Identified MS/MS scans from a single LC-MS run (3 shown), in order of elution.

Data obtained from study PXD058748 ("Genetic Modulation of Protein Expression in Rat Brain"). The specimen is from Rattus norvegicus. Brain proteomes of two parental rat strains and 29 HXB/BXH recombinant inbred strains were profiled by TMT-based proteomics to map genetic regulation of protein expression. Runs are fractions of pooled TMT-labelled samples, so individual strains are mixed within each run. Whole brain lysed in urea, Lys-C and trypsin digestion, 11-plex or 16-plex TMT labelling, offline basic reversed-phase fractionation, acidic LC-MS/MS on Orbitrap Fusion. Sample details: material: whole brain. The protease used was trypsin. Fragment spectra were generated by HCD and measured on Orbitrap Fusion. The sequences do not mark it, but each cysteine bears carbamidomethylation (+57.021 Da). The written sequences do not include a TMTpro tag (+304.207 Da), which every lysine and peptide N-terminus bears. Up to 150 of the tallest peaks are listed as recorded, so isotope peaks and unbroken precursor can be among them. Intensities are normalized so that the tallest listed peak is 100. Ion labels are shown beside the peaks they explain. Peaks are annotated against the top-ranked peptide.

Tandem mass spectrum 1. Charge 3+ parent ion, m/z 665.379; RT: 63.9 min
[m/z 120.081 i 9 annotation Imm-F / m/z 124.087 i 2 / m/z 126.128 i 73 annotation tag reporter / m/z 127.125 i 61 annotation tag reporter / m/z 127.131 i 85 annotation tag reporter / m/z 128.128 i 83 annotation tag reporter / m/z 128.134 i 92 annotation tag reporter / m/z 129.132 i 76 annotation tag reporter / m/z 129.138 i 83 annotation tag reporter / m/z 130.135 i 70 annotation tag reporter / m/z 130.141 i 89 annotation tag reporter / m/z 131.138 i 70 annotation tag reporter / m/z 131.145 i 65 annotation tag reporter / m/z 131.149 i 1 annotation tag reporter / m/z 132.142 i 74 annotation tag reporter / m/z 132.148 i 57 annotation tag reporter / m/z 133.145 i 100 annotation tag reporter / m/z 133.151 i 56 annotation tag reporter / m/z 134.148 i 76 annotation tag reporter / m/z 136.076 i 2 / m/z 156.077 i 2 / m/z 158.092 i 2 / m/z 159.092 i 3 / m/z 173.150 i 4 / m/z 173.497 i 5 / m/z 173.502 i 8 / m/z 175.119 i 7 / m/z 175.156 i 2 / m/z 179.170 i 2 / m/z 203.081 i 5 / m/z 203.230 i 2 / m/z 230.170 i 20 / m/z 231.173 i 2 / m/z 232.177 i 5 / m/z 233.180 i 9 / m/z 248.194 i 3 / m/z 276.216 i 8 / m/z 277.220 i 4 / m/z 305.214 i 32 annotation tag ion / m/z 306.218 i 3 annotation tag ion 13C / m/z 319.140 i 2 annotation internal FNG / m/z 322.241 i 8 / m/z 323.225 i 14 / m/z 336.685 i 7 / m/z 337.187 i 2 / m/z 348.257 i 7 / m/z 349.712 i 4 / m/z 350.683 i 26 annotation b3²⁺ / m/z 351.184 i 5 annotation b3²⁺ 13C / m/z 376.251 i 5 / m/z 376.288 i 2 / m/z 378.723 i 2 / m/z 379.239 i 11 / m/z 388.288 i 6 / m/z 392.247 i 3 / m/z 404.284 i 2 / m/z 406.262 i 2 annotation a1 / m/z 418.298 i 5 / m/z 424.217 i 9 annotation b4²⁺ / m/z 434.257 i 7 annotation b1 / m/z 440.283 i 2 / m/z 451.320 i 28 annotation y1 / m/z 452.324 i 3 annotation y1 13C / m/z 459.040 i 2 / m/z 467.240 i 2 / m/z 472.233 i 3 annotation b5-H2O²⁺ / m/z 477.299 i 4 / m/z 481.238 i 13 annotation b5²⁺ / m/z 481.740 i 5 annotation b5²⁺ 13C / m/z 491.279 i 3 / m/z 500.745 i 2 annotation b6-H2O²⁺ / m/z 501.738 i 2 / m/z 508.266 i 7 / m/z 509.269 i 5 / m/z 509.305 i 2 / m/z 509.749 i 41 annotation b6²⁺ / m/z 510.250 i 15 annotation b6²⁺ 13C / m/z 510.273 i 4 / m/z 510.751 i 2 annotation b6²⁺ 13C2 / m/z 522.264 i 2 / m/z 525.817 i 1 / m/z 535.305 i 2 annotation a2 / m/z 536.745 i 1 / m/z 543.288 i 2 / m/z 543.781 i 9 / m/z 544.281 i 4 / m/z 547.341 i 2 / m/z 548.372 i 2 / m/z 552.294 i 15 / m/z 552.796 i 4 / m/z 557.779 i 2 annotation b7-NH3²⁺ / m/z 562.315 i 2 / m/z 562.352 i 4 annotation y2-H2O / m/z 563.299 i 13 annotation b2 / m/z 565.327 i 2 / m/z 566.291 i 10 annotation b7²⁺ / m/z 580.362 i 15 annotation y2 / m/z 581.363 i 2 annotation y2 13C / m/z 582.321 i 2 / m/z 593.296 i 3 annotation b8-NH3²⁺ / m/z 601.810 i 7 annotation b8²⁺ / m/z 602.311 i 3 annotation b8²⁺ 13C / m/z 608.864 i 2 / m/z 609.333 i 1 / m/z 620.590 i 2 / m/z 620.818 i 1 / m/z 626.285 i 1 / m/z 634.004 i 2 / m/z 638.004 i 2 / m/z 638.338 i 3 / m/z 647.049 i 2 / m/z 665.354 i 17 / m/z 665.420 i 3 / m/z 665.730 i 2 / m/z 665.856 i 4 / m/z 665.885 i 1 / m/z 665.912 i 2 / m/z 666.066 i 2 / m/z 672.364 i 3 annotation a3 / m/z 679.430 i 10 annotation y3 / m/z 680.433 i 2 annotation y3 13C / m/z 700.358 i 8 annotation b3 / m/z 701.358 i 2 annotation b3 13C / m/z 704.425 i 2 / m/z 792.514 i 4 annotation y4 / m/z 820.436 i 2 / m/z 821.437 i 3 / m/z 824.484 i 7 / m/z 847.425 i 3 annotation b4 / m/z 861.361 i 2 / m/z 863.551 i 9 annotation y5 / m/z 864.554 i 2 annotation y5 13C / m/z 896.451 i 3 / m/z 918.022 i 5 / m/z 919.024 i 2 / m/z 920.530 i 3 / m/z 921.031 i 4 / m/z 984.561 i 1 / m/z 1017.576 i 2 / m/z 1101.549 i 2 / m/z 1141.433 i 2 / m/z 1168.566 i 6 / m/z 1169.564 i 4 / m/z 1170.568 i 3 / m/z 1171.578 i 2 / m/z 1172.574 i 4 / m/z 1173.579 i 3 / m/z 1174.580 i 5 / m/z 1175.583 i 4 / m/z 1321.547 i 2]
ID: EEHFNGIALVEK
Confidence: 0.99
Next best: none close
Calculated mass: 1993.1130 Da; Bond coverage: 11 of 11

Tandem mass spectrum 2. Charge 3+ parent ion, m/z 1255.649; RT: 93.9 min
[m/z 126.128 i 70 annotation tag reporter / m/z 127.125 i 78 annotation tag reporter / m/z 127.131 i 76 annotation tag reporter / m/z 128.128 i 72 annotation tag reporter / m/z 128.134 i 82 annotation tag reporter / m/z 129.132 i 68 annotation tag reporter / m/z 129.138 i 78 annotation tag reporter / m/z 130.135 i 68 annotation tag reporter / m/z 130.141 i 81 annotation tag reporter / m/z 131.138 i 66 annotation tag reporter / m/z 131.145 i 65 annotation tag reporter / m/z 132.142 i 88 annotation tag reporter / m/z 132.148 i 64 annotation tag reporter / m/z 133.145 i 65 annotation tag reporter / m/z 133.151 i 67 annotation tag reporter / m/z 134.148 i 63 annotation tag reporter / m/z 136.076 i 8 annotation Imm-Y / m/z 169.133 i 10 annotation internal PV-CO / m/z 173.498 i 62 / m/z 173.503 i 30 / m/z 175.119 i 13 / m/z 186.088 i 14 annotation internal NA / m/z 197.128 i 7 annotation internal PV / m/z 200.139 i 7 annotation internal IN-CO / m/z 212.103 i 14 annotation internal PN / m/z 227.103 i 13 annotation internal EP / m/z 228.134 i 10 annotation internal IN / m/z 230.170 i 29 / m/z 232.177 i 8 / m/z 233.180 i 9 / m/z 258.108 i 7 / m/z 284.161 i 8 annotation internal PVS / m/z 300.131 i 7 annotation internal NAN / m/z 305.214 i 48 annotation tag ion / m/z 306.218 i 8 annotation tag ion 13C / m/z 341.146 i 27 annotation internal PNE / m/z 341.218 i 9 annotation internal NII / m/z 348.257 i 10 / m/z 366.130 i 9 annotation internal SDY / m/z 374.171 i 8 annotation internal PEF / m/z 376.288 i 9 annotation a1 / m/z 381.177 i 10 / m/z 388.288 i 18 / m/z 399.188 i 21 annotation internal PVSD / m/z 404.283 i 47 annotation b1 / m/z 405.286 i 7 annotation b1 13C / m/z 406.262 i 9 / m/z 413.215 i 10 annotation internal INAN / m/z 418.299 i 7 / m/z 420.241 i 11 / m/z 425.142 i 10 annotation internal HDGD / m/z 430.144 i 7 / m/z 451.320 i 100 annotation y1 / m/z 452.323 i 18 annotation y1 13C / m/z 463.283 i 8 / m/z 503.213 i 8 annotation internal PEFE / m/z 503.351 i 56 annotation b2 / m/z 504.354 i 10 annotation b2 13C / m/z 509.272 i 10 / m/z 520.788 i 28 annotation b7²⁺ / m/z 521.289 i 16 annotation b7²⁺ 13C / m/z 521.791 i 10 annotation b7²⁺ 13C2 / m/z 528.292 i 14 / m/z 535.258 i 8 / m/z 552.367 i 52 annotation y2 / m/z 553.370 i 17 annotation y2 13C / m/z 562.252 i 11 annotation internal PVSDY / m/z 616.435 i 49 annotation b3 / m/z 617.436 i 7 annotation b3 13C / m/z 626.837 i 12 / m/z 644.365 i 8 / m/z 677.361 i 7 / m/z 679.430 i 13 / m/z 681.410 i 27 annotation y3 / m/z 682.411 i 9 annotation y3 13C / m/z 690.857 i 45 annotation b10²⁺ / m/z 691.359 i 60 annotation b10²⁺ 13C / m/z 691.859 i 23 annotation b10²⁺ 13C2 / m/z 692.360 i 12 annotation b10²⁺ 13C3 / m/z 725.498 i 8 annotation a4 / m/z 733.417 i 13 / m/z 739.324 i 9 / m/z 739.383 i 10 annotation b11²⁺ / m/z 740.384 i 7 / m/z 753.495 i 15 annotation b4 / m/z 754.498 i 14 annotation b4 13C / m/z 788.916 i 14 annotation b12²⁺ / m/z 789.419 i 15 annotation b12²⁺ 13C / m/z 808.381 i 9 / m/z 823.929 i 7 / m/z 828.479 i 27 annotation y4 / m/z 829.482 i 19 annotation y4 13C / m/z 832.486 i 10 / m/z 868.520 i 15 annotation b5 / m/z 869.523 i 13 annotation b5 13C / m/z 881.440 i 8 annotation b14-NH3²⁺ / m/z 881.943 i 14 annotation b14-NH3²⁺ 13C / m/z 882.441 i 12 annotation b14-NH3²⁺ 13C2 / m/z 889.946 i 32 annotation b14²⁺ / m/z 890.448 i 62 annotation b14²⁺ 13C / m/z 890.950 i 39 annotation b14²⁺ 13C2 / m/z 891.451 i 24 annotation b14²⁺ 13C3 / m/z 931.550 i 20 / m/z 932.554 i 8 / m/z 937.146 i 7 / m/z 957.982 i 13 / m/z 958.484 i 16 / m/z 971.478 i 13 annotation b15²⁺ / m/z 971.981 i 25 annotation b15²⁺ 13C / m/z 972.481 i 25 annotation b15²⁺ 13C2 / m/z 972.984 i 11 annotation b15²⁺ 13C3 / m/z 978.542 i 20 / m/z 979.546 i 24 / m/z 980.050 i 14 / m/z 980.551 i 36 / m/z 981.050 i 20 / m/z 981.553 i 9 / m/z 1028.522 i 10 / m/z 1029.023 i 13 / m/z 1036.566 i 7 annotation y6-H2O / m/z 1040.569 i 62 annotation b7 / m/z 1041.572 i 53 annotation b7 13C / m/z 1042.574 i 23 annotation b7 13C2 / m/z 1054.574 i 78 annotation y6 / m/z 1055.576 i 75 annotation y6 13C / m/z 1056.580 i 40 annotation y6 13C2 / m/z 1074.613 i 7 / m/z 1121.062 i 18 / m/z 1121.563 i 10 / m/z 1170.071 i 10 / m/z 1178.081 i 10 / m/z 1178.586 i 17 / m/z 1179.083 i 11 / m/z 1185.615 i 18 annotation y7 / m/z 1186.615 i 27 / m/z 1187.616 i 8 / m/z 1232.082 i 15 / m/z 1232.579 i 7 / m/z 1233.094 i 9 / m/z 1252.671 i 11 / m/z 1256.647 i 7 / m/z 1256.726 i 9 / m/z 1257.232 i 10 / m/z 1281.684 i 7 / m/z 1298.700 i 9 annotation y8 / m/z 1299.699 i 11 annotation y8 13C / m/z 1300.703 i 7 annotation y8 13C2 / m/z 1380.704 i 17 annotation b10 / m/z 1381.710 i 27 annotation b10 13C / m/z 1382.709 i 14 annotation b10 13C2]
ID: VVLHDGDPNEPVSDYINANIIMPEFETK
Confidence: 0.99
Next best: none close
Calculated mass: 3763.9264 Da; Bond coverage: 18 of 27

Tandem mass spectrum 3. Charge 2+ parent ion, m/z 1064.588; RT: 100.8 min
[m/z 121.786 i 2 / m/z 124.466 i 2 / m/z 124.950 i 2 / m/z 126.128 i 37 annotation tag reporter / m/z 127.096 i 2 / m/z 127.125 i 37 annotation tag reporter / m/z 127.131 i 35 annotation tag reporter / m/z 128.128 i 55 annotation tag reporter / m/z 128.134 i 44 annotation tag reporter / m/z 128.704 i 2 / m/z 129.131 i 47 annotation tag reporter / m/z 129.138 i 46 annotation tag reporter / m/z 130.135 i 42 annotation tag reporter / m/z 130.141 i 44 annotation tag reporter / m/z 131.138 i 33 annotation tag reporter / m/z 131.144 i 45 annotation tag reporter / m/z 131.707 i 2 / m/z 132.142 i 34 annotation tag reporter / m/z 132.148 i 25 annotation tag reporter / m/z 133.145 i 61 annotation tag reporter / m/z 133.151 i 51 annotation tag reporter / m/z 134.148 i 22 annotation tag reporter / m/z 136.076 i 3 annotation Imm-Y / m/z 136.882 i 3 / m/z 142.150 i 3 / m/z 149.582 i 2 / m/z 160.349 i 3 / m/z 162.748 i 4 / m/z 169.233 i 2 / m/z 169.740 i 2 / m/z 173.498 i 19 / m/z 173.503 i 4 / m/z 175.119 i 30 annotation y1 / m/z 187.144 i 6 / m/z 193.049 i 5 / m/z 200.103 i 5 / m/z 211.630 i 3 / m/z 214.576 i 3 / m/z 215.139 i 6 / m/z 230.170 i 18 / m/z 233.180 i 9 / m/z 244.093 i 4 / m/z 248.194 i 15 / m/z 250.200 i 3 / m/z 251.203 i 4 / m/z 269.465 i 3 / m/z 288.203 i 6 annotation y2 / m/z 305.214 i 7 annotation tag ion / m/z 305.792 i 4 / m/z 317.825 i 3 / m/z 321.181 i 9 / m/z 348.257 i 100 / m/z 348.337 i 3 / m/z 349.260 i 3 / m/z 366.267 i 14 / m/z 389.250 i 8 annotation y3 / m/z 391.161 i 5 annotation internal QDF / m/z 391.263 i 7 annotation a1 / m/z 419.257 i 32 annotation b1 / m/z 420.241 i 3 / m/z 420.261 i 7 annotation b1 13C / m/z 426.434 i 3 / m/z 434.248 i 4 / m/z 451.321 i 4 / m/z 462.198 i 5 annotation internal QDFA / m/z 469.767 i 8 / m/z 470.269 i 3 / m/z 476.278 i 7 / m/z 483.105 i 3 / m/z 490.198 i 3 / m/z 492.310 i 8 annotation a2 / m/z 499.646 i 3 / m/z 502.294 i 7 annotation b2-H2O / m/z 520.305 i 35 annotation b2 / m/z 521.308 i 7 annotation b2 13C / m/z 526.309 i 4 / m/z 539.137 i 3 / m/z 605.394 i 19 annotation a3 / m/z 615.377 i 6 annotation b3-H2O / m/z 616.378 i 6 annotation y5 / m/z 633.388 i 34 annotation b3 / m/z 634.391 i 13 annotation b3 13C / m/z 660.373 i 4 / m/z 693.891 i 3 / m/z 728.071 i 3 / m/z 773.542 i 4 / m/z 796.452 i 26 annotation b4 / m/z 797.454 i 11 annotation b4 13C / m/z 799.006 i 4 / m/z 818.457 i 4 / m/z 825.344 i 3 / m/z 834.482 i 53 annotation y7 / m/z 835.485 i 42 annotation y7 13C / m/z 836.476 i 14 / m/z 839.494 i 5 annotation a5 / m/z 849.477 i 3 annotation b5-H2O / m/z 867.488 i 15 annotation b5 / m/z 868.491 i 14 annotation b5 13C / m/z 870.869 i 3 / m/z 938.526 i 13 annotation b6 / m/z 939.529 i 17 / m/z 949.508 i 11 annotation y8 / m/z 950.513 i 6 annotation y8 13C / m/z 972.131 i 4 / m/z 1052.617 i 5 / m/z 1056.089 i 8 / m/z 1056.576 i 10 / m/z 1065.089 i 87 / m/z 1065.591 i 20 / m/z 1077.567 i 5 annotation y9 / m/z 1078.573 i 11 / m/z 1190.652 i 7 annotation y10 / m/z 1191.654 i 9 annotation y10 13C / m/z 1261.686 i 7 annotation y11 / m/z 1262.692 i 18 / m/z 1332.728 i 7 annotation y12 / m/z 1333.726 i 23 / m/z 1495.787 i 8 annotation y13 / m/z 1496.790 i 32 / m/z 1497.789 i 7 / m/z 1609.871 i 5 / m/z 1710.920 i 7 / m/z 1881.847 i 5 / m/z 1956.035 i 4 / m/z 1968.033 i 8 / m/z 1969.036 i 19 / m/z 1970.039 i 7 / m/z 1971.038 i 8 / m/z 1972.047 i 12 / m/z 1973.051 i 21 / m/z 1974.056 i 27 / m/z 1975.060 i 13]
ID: NTIYAALQDFAQVTLR
Confidence: 0.99
Next best: none close
Calculated mass: 2127.1649 Da; Bond coverage: 13 of 15